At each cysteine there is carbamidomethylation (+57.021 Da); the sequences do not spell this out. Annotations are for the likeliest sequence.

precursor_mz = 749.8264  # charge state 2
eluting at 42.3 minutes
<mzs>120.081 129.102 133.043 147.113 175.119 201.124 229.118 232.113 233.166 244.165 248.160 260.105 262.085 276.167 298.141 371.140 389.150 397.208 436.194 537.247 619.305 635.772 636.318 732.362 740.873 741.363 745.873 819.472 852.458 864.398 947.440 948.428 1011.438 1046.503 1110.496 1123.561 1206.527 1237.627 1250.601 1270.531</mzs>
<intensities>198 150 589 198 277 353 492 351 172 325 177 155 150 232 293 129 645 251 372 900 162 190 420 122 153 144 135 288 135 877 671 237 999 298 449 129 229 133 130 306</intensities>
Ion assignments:
y1 175.119
y2 276.167
y3 436.194
y4 537.247
y5 636.318
y7 864.398
y8 1011.438
y9 1110.496
y10 1270.531
y10++ 635.772
b2 229.118
b3 389.150
y8-CH4SO 947.440
y9-CH4SO 1046.503
b3-H2O 371.140
a2 201.124
internal CV-CO 232.113
internal CV 260.105
internal M(ox)N 262.085
imm(C(cam)) 133.043
First choice: VECVM(ox)NNVTCTR
Confidence: near certain, 99%
Mods: oxidation on M5 | Theoretical neutral mass: 1497.6374 Da | Precursor mass error: +0.6 ppm | Cleavages seen: 9 of 11 | Protein's organism: Homo sapiens | Measured neutral mass: 1497.638 Da | Cleavage: one end was not made by the enzyme

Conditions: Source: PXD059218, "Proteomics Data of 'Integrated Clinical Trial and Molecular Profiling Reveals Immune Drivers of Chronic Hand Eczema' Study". Biological source: Homo sapiens. Conditions of this sample: material: skin. Protease: trypsin. Fragment spectra were generated by HCD and measured on Orbitrap Exploris 480.